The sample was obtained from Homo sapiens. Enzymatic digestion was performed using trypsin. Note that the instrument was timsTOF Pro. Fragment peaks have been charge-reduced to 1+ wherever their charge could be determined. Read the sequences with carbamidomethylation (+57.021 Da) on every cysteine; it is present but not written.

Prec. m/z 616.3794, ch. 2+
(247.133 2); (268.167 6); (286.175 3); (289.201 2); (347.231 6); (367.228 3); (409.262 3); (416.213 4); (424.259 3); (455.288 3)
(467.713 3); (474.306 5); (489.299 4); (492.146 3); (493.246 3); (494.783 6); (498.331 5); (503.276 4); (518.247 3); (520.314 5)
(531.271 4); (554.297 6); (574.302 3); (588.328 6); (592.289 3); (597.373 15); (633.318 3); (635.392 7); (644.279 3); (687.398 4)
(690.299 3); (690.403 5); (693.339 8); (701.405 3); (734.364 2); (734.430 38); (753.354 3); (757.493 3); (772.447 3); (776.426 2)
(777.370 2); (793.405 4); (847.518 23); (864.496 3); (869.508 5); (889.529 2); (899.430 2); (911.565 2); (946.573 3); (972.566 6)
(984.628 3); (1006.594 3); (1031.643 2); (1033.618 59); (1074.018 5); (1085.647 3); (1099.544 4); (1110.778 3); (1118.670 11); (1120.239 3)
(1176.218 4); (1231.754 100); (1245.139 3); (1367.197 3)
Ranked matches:
1. VVSVLHHLSIK [high, 99%]
Modifications: none
Error: -0.5 ppm
Bond coverage: 9 of 10
Order taken from the database: none
Peak labels: 268.167 -> b3-H2O, 286.175 -> b3, 347.231 -> y3, 424.259 -> y7 2+, 498.331 -> b5, 597.373 -> y5, 635.392 -> b6, 734.430 -> y6, 772.447 -> b7, 847.518 -> y7, 946.573 -> y8, 972.566 -> b9, 1033.618 -> y9, 1085.647 -> b10, 1231.754 -> parent